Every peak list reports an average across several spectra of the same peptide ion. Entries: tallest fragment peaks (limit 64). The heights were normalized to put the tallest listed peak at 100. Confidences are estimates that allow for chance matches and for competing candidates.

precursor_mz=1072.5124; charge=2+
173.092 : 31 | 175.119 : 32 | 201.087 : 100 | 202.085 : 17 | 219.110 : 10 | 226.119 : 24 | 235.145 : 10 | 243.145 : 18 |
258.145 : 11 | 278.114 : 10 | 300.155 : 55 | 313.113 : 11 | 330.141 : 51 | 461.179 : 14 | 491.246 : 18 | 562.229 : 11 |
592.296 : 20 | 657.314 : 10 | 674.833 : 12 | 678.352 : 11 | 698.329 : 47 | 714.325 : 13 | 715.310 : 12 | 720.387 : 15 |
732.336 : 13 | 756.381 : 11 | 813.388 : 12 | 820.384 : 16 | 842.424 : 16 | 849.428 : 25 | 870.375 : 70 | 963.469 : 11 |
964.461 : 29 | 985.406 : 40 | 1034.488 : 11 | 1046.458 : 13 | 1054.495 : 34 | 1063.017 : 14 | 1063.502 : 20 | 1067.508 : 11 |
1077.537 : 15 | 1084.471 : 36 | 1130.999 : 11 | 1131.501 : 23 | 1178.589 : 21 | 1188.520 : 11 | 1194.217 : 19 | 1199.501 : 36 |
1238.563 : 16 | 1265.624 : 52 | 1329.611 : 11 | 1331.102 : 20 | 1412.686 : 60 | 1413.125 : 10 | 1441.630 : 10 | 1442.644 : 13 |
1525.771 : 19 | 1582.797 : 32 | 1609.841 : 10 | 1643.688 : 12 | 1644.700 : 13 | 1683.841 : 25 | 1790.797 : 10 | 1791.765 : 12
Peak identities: {"y4": 491.246, "y5": 592.296, "y6": 720.387, "y7": 849.428, "y8": 964.461, "y9": 1077.537, "y10": 1178.589, "y11": 1265.624, "y12": 1412.686, "y13": 1525.771, "y14": 1582.797, "y15": 1683.841, "y15(2+)": 842.424, "b2": 202.085, "b3": 330.141, "b4": 461.179, "b5": 562.229, "b7": 732.336, "y2-18": 258.145, "y12-17(2+)": 698.329, "y17-17(2+)": 963.469, "b3-17": 313.113, "b7-18": 714.325, "b7-17": 715.310, "precursor-18(2+)": 1063.502}
Peptide call: SNQMTGLFSTIDEKTSQEK
Estimated confidence: secure, 99%
Modifications: none
Molecular formula: C89H146N24O35S
Monoisotopic mass: 2143.0103 Da
Protein match: Inhibitor of vertebrate lysozyme (ivy, P0AD59)
Location: 103-121
Species: Escherichia coli

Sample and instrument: This sample is of Escherichia coli origin. Peptide fragmentation: HCD.